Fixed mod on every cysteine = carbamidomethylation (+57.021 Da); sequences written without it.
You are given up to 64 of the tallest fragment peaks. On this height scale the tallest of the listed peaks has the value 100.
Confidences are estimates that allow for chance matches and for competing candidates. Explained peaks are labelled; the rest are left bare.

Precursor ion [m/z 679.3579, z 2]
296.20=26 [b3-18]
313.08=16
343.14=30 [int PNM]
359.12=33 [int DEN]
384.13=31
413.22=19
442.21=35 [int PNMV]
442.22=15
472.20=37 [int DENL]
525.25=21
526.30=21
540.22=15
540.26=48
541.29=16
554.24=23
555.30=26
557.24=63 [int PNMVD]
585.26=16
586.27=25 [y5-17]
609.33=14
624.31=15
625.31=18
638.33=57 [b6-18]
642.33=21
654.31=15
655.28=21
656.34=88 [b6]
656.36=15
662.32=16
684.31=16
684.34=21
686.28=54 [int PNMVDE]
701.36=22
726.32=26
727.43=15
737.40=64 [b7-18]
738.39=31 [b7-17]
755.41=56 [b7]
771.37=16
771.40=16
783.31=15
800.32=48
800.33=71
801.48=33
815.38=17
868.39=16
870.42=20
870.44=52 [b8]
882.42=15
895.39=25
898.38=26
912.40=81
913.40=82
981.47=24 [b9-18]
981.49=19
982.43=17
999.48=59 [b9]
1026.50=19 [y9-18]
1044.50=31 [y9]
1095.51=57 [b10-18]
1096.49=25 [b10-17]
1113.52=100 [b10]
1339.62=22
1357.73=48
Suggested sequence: VTLPNMVDENLL - confident, 99%
Theoretical neutral mass: 1356.6959 Da
Precursor mass error: +3.9 ppm
Backbone bonds with an ion: 6 of 11
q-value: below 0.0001
Source protein: Urocanate hydratase (hutU, A0A3M7LAC7)
Residues: 650-661
Organism: Chryseobacterium nematophagum
Precursor neutral mass: 1356.701 Da
Order not shown by the fragments: V1-L3, P4-M6

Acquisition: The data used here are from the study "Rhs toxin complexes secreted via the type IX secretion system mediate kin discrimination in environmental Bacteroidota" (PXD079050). The sample analysed here came from Chryseobacterium nematophagum. Experimental condition: material: culture supernatant (secreted proteins); time: overnight culture; extract: TCA precipitation. The protein sample was treated with trypsin for digestion. Run on timsTOF HT.